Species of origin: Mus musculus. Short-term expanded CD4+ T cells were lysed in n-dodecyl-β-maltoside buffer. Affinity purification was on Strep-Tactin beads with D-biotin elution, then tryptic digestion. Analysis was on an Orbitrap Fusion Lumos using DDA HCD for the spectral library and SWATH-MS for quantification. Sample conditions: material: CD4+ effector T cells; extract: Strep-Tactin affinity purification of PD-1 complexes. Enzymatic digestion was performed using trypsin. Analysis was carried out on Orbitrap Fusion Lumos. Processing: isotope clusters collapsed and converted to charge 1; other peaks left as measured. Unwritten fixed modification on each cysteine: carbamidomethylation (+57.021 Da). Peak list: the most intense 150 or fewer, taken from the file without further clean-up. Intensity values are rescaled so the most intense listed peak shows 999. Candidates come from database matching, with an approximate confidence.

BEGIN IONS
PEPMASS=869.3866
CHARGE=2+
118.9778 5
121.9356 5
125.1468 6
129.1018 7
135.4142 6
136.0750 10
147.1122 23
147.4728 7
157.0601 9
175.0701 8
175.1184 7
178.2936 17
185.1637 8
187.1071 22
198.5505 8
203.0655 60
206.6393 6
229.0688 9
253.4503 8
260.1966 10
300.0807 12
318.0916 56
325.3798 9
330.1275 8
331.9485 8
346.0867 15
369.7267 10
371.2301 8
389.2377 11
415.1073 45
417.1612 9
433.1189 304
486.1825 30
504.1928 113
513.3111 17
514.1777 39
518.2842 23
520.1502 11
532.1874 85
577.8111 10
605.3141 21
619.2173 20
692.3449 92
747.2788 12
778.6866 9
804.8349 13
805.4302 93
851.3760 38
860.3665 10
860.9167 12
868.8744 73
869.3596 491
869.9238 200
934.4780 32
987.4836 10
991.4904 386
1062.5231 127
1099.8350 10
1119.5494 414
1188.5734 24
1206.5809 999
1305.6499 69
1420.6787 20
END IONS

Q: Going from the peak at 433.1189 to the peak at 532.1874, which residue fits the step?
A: Delta = 99.0685; match: valine (V) (residue mass 99.0684).

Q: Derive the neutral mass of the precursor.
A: Neutral mass: 1736.759 Da; formula: (m/z − 1.00728) × 2.

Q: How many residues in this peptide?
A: A total of 17 residues.

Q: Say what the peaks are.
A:
147.11 → y1 +K
260.20 → y2 +L
389.24 → y3 +E
518.28 → y4 +E
605.31 → y5 +S
692.34 → y6 +S
805.43 → y7 +L
934.48 → y8 +E
991.49 → y9 +G
1062.52 → y10 +A
1119.55 → y11 +G
1206.58 → y12 +S
1305.65 → y13 +V
1420.68 → y14 +D
203.07 → b2 +SD
318.09 → b3 +D
433.12 → b4 +D
532.19 → b5 +V
619.22 → b6 +S
747.28 → b8 +GA
129.10 → y1-H2O
371.23 → y3-H2O
1188.57 → y12-H2O
300.08 → b3-H2O
415.11 → b4-H2O
514.18 → b5-H2O
175.07 → a2
504.19 → a5
187.11 → internal VS
330.13 → internal DDV
346.09 → internal DDD
417.16 → internal DDVS

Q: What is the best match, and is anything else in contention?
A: SDDDVSGAGELSSEELK
Probability correct: 99%
Not ruled out: -